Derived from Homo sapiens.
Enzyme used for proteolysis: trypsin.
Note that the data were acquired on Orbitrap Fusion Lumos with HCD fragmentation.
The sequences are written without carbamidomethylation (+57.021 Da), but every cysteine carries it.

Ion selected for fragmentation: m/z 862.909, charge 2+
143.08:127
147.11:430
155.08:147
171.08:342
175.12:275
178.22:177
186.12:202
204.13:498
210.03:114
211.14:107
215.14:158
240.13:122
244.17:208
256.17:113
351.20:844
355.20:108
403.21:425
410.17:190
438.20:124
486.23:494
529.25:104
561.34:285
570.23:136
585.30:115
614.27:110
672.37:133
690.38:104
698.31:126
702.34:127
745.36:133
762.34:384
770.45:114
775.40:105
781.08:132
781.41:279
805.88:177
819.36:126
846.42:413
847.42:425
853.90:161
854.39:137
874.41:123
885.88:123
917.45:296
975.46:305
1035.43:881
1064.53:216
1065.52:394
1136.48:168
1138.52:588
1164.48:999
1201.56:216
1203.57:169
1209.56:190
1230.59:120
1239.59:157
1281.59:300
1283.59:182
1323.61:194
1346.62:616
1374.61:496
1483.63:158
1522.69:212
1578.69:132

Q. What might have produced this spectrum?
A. RDVDFEGTDEPIFGK, 99%

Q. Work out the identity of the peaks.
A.
- y1, 147.11
- y2-18, 186.12
- y2, 204.13
- internal PI, 211.14
- y3, 351.20
- y7^2, 403.21
- b4, 486.23
- y5, 561.34
- y6-18, 672.37
- y6, 690.38
- b6, 762.34
- b7, 819.36
- precursor-18^2, 853.90
- precursor-17^2, 854.39
- b9, 1035.43
- a10, 1136.48
- b10, 1164.48
- y11, 1239.59
- a12, 1346.62
- b12, 1374.61
- b14, 1578.69

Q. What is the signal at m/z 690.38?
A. m/z: 690.38 | Ion: y6 | Description: the last 6 residues (EPIFGK), charge 1+

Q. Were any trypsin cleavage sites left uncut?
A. Yes; the enzyme missed 1, after R1.

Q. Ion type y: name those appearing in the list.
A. y1, y2, y3, y5, y6, y7 and y11.